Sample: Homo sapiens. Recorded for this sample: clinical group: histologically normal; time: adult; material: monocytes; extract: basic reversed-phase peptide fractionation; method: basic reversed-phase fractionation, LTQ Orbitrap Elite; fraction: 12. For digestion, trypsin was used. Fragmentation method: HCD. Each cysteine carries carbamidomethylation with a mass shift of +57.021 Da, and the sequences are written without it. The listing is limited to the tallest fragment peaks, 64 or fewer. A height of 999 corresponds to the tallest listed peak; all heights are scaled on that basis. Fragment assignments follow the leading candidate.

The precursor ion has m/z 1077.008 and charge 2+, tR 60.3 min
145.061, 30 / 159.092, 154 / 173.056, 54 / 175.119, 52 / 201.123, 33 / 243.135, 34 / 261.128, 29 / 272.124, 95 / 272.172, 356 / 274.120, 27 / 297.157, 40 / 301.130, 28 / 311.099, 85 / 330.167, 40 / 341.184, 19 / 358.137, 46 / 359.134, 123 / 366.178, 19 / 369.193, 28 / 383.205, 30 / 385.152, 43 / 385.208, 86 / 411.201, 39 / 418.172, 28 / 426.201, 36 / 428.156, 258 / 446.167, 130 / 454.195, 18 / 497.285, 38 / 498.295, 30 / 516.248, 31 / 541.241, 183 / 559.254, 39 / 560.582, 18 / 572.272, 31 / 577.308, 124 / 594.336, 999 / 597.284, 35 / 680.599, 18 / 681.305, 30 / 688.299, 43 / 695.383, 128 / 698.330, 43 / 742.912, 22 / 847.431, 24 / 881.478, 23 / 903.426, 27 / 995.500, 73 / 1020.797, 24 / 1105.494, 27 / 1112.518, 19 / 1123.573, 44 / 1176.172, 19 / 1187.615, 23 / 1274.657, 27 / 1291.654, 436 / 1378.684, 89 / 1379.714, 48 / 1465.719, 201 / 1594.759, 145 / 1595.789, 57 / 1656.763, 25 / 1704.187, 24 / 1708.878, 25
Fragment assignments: 145.061 a1+; 159.092 Imm-W; 173.056 b1+; 175.119 y1+; 201.123 int. SL; 243.135 int. LE; 272.124 int. SSP; 272.172 y2+; 274.120 int. WS; 297.157 int. PAQ; 301.130 int. NW; 330.167 int. SLE; 359.134 b2+; 383.205 y3-NH3+; 411.201 int. PAQN; 418.172 a3+; 428.156 b3-H2O+; 446.167 b3+; 497.285 y4+; 516.248 int. WSLE; 541.241 b4-H2O+; 559.254 b4+; 577.308 y5-NH3+; 594.336 y5+; 688.299 b5+; 695.383 y6+; 698.330 int. PAQNWT; 995.500 y8+; 1123.573 y9+; 1291.654 y11+; 1378.684 y12+; 1465.719 y13+; 1594.759 y14+
Rank 1: [+43.0058]-EWSLESSPAQNWTPPQPR (99%)
Intensity explained: 81%; Cleavages seen: 14 of 17; Species: Homo sapiens; Observed mass: 2152.001 Da; Order taken from the database: P8-A9, N11-W12, P15-Q16